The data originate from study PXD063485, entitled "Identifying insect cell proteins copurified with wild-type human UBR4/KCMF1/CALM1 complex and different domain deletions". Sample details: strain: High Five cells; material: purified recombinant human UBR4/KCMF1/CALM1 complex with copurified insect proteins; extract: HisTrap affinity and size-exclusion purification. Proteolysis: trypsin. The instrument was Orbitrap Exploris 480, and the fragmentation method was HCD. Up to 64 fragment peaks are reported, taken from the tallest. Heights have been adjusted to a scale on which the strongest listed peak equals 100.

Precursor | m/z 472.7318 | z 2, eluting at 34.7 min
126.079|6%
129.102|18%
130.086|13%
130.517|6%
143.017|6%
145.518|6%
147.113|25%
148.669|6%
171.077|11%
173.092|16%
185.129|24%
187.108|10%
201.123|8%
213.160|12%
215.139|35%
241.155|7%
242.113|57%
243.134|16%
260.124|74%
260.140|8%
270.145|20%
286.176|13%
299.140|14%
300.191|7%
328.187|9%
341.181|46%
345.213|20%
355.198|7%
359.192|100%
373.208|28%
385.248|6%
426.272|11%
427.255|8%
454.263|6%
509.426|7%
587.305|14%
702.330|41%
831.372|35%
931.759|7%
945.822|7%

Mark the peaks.
147.113 (y1); 359.192 (y3); 587.305 (y5); 702.330 (y6); 831.372 (y7); 243.134 (b2); 129.102 (y1-H2O); 130.086 (y1-NH3); 341.181 (y3-H2O); 215.139 (a2)

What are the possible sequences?
IEDIDPDK (0.99)